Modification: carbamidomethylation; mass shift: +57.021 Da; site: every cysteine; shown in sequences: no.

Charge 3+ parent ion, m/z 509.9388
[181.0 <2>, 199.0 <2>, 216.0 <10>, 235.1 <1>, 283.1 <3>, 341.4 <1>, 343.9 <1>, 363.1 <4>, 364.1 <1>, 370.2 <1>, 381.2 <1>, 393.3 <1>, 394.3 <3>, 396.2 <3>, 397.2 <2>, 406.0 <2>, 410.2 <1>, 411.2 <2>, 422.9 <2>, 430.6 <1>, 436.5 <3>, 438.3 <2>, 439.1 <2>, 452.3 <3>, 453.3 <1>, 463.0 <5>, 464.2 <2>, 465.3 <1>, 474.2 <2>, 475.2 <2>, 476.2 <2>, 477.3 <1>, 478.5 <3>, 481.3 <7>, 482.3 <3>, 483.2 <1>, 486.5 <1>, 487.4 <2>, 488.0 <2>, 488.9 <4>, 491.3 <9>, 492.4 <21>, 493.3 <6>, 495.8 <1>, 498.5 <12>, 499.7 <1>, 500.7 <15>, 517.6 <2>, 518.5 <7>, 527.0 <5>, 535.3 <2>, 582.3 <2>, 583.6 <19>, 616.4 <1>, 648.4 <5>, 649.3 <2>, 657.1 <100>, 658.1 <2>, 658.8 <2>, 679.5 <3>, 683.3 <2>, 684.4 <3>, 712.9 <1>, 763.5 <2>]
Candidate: SQFLQNGQHILSR (confidence 95%)
Error: -0.5 ppm | Matched intensity: 47% | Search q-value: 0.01 | Protein's organism: Thermaerobacillus caldiproteolyticus | Order not fixed by the main ion series: S1-Q2, N6-Q8, H9-R13
Fragment assignments:
216.0  b2
363.1  b3
364.1  b3 iso1
452.3  b8 2+
463.0  y8 2+
476.2  b4
527.0  y9 2+
583.6  y10 2+
657.1  y11 2+

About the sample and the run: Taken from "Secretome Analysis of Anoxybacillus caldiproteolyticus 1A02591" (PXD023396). The sample originates from Thermaerobacillus caldiproteolyticus. Culture supernatant after 12 h at 55°C in casein medium; proteins precipitated with TCA/acetone, denatured in guanidine-HCl, reduced, alkylated, trypsin digested, ZipTip C18 desalted; LC-MS/MS on LTQ Orbitrap Elite. Conditions of this sample: strain: 1A02591; material: culture supernatant (secretome); medium: casein medium (0.3% casein, 0.2% yeast extract, artificial seawater, pH 7.5); time: 12 h growth at 55°C; extract: TCA/acetone precipitated proteins, trypsin digest; genome: JAEILW000000000. Protease used: trypsin. Spectra were recorded on LTQ Orbitrap Elite using CID fragmentation. MS2 resolution: low (0.5 m/z tolerance).